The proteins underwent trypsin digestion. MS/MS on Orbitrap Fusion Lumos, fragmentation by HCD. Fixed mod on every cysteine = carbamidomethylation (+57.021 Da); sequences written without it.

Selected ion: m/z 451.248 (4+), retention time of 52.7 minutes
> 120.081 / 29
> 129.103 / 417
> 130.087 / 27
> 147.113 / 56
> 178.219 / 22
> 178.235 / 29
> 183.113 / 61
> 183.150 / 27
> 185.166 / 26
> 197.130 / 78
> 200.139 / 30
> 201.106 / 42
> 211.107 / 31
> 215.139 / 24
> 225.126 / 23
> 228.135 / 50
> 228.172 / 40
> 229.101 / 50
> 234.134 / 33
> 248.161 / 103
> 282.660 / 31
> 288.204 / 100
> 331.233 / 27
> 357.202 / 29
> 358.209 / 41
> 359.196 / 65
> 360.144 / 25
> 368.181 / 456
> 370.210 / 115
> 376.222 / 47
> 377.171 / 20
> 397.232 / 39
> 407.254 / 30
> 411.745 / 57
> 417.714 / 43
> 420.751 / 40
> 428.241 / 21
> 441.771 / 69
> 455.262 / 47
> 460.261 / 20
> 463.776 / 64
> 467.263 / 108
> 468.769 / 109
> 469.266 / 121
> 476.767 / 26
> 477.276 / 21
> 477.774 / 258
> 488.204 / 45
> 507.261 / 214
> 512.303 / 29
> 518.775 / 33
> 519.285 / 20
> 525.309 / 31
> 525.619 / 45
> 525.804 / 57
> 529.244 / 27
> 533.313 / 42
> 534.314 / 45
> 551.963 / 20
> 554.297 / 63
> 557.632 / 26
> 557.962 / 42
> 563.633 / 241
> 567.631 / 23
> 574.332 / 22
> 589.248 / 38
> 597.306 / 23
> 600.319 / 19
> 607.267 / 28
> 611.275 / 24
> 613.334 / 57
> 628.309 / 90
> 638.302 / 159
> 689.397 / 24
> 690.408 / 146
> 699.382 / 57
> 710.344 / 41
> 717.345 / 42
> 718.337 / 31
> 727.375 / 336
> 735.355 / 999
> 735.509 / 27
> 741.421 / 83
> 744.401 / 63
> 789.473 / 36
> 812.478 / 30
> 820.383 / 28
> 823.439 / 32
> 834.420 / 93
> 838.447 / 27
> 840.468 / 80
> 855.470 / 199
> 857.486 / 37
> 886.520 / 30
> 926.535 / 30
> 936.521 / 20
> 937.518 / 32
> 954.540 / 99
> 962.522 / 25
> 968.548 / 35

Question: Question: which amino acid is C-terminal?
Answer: Lysine, symbol K.

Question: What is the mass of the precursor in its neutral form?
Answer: 1800.963 Da = 4 × (m/z − 1.00728).

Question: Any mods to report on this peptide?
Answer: No modification to report.

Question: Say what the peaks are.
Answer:
m/z 147.11: y1
m/z 248.16: y2
m/z 376.22: y3
m/z 507.26: y4
m/z 638.30: y5
m/z 735.36: y6
m/z 368.18: y6^2+
m/z 834.42: y7
m/z 417.71: y7^2+
m/z 962.52: y8
m/z 525.62: y13^3+
m/z 563.63: y14^3+
m/z 228.14: b2
m/z 840.47: b7
m/z 968.55: b8
m/z 534.31: b9^2+
m/z 129.10: y1-18
m/z 130.09: y1-17
m/z 358.21: y3-18
m/z 359.20: y3-17
m/z 717.35: y6-18
m/z 718.34: y6-17
m/z 211.11: b2-17
m/z 823.44: b7-17
m/z 525.31: b9-18^2+
m/z 525.80: b9-17^2+
m/z 574.33: b10-17^2+
m/z 200.14: a2
m/z 197.13: internal VP
m/z 201.11: internal PM-28
m/z 228.17: internal VK
m/z 229.10: internal PM
m/z 360.14: internal PMM
m/z 488.20: internal PMMQ
m/z 589.25: internal PMMQT

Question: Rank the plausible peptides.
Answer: LNEREVVKVPMMQTK (prob. 0.99)

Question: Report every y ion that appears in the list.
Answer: y1, y2, y3, y4, y5, y6, y7, y8, y13 and y14.

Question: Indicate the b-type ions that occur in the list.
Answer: b2, b7, b8 and b9.